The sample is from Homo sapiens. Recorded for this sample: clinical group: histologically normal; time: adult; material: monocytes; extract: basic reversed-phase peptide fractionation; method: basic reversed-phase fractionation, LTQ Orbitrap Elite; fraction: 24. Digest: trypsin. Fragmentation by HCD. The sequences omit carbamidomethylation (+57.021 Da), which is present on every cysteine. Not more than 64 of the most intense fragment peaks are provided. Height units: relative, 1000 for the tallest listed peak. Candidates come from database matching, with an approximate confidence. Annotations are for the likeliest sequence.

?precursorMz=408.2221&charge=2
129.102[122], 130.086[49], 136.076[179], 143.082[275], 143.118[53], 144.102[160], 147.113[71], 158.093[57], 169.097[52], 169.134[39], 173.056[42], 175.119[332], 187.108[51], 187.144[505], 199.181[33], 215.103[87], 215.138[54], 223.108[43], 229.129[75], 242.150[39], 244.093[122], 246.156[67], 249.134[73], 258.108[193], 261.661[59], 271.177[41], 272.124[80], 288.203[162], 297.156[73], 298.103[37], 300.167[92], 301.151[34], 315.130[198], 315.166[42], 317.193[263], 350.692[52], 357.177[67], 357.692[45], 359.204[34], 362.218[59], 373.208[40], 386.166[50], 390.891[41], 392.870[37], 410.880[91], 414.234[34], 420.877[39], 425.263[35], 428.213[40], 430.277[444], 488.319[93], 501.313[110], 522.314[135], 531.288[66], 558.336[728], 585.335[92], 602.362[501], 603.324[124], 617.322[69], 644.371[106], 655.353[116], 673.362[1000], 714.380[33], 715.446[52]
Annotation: 673.362 [y7] | 558.336 [y6] | 430.277 [y4] | 175.119 [y1] | 143.082 [b1] | 317.193 [y3] | 315.130 [b3] | 258.108 [b2] | 244.093 [int. DGA] | 655.353 [y7-H2O] | 501.313 [y5] | 300.167 [y3-NH3] | 229.129 [y2-NH3] | 246.156 [y2] | 357.177 [int. DGAL] | 158.093 [y1-NH3] | 386.166 [b4] | 173.056 [int. DG] | 242.150 [int. GAL]
ID: (carb)-VDGALAAR
Reliability: 0.99
Formula: C33H58N12O12 | Theoretical neutral mass: 814.4297 Da | Intensity explained: 52% | Backbone bonds with an ion: 7 of 7 | From protein: Leucine-rich repeat-containing protein 25 (LRRC25, Q8N386) | Taxon: Homo sapiens | Precursor neutral mass: 814.430 Da | Residues the ladder does not order: none